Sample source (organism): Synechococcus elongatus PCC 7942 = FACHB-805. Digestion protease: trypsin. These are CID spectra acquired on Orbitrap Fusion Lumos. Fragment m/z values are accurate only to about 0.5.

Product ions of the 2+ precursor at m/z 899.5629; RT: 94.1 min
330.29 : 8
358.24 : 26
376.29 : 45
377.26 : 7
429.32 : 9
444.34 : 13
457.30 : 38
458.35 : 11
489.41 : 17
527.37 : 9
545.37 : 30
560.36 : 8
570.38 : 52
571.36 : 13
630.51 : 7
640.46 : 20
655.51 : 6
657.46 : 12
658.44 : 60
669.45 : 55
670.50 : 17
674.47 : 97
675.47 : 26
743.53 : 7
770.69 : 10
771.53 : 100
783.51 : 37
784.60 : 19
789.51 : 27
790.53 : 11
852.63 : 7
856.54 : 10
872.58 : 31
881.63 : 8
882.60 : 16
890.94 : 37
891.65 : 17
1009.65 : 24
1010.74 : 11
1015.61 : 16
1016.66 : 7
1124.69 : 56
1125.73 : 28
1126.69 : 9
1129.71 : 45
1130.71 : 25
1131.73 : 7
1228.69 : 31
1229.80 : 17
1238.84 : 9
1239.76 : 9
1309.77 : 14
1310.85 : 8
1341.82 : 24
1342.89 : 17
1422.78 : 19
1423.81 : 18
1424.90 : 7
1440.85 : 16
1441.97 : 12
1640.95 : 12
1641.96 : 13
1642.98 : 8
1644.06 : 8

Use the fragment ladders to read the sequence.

From precursor m/z 899.5629 and charge 2+, the neutral mass comes to 1797.111 Da.

y ions, from the C-terminus, starting at water plus a proton (19.018):
y1 376.29: +357.27 = K(+229.16)
y2 489.41: +113.12 = L/I
y3 560.36: +70.95 = A
y4 674.47: +114.11 = N
y5 789.51: +115.04 = D
y7 1015.61: +226.10 = a gap (could be E + P, or L/I + L/I, in either order)
y8 1129.71: +114.10 = N
y9 1228.69: +98.98 = V
y10 1341.82: +113.13 = L/I
y11 1440.85: +99.03 = V
From: last y ion; to: whole peptide (MH+); difference: 357.27 = Q with the terminal +229.16

b series read N-terminus first; origin at a proton (1.007):
b1 358.24: +357.23 = Q with the terminal +229.16
b2 457.30: +99.06 = V
b3 570.38: +113.08 = L/I
b4 669.45: +99.07 = V
b5 783.51: +114.06 = N
b7 1009.65: +226.14 = a gap (could be E + P, or L/I + L/I, in either order)
b8 1124.69: +115.04 = D
b9 1238.84: +114.15 = N
b10 1309.77: +70.93 = A
b11 1422.78: +113.01 = L/I
Step from the final b ion to the whole peptide (MH+ - H2O): 357.33 = K(+229.16)

Partial sequence: [+229.1629]-QVLVN[226.14]DNALK[+229.1629]. Each L may be isoleucine.

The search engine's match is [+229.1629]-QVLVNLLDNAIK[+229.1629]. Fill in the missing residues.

226.14 Da is LL, whose residues add up to 226.168.
The peptide's calculated mass is 1797.113 Da.

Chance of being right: 99%
Interpreted peaks:
y4: 674.47
b8: 1124.69
b4: 669.45
b3: 570.38
y8: 1129.71
y1: 376.29
b2: 457.30
b5: 783.51
precursor-H2O²⁺: 890.94
y9: 1228.69
b8 13C: 1125.73
y5: 789.51
b1: 358.24
y4 13C: 675.47
y8 13C: 1130.71
y10: 1341.82
b7: 1009.65
b11: 1422.78
b5 13C: 784.60
b11 13C: 1423.81
y9 13C: 1229.80
y10 13C: 1342.89
b4 13C: 670.50
y2: 489.41
y7: 1015.61
y11: 1440.85
b10: 1309.77
b3 13C: 571.36
y4-NH3: 657.46
y11 13C: 1441.97
y5 13C: 790.53
b2 13C: 458.35
b7 13C: 1010.74
b9: 1238.84
a2: 429.32
b9 13C: 1239.76
y3: 560.36
b10 13C: 1310.85
a1: 330.29
y7 13C: 1016.66
y1 13C: 377.26